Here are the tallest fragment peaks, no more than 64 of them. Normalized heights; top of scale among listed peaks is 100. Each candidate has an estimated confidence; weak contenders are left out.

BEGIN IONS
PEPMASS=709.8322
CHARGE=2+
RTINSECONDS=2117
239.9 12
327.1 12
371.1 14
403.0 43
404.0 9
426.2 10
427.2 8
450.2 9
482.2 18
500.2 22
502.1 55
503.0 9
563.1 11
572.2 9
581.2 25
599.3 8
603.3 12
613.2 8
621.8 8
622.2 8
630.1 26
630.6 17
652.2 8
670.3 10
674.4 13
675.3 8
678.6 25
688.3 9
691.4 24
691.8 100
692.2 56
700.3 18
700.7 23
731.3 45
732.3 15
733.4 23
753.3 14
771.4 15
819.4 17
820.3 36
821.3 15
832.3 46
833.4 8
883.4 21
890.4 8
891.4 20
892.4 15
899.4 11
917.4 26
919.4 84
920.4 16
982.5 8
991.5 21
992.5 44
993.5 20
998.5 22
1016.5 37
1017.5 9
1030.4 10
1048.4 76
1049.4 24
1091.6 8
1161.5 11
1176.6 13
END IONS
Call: ASVLESTTQVC(cam)SH, probability 99%
Modified residues: carbamidomethylation on C11
Elemental formula: C57H95N17O23S
Calculated mass: 1417.6507 Da
Matched intensity: 54%
Bonds covered: 10 of 12
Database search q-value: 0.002
Observed mass: 1417.650 Da
Cleavage: one end was not made by the enzyme
Order taken from the database: S2-V3, S12-H13
Peak assignments: b4 at 371.1 | y3 at 403.0 | y3 isotope at 404.0 | b5-H2O at 482.2 | b5 at 500.2 | y4 at 502.1 | y4 isotope at 503.0 | y10²⁺ at 581.2 | y5-NH3 at 613.2 | y11-H2O²⁺ at 621.8 | y5 at 630.1 | b7-H2O at 670.3 | y12²⁺ at 674.4 | b7 at 688.3 | precursor-H2O²⁺ at 700.7 | y6 at 731.3 | y6 isotope at 732.3 | b8-H2O at 771.4 | y7 at 832.3 | y7 isotope at 833.4 | b9-H2O at 899.4 | b9 at 917.4 | y8 at 919.4 | y8 isotope at 920.4 | b10-H2O at 998.5 | b10 at 1016.5 | b10 isotope at 1017.5 | y9 at 1048.4 | y9 isotope at 1049.4 | y10 at 1161.5 | b11 at 1176.6

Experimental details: The sample material stems from Rhizobium cf. leguminosarum. Proteolysis: trypsin. Setup: LTQ Orbitrap Elite, CID. The fragment scans are low resolution (about ±0.5 m/z).